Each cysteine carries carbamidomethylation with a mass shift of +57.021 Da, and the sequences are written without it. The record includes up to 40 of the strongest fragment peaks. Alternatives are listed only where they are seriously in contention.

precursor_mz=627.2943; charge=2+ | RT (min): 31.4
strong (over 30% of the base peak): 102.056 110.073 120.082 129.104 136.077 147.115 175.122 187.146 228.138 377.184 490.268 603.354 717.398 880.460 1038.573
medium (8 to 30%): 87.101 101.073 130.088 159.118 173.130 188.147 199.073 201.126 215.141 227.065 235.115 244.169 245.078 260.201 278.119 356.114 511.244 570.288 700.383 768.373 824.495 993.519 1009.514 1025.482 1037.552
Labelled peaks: 102.056 a1+, 136.077 imm(Y), 173.130 int(LS-CO), 175.122 y1+, 201.126 int(LS), 227.065 b2-H2O+, 228.138 int(NL), 245.078 b2+, 278.119 int(YN), 356.114 b3-H2O+, 377.184 y3+, 490.268 y4+, 603.354 y5+, 700.383 y6-NH3+, 717.398 y6+, 880.460 y7+, 1009.514 y8+
Proposed peptide: EDEYNLLSDR (confidence 0.99)
Modified residues: none; Elemental formula: C52H80N14O22; Bond coverage: 7 of 9; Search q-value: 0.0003; Protein match: Protein Niban 1 (NIBAN1, Q9BZQ8); Location: 129-138; Neutral mass: 1252.574 Da; Residues the ladder does not order: E1-D2, S8-D9

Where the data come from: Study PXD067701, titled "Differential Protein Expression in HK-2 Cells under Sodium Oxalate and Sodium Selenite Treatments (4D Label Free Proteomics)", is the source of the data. Taxonomy: Homo sapiens. Conditions of this sample: strain: HK-2; material: cells; treatment: sodium oxalate. Proteins were proteolysed with trypsin. Acquisition details: instrument Q Exactive, fragmentation HCD.